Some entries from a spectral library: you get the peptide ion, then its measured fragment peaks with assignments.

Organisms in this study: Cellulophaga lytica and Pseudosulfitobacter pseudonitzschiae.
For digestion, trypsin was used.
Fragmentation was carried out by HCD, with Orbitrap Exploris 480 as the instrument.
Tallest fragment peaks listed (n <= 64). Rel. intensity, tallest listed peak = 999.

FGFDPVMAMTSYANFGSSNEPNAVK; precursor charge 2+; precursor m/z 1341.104
- 120.0811 [198] (imm. F)
- 154.3059 [91]
- 169.1347 [200] (int. PV-28)
- 178.0293 [93]
- 197.1292 [328] (int. PV)
- 246.1823 [130] (y(2))
- 283.1425 [103] (int. PNA)
- 290.6942 [89]
- 312.1563 [139] (int. DPV)
- 320.1230 [87] (int. GFD)
- 328.1690 [124] (int. PVM)
- 336.6831 [90]
- 349.5155 [95]
- 382.2130 [172]
- 399.2052 [218] (int. PVMA)
- 454.2498 [95]
- 467.1952 [555] (b(4))
- 514.2352 [128]
- 516.2553 [95]
- 521.2372 [109]
- 528.3135 [999] (y(5))
- 530.2473 [127] (int. PVMAM)
- 546.2725 [107]
- 554.2365 [94]
- 564.2405 [132] (b(5))
- 598.2287 [97]
- 613.2803 [93]
- 645.2858 [124]
- 647.2888 [116]
- 663.3187 [498] (b(6))
- 718.3286 [282]
- 794.3546 [421] (b(7))
- 809.4131 [158]
- 858.4332 [166] (y(8))
- 865.3864 [446] (b(8))
- 945.4622 [180] (y(9))
- 990.0349 [113]
- 996.4316 [231] (b(9))
- 1002.4810 [634] (y(10))
- 1097.4976 [117] (b(10))
- 1108.5138 [243]
- 1127.5983 [123]
- 1132.5614 [112]
- 1149.5459 [367] (y(11))
- 1263.5972 [491] (y(12))
- 1334.6624 [442]
- 1497.7212 [294] (y(14))
- 1498.7036 [248]
- 1584.7360 [356] (y(15))
- 1685.7886 [392] (y(16))
- 1816.8311 [210] (y(17))
- 1887.8699 [196] (y(18))
- 1888.8320 [145]
- 2018.8829 [133] (y(19))
P(correct): 99%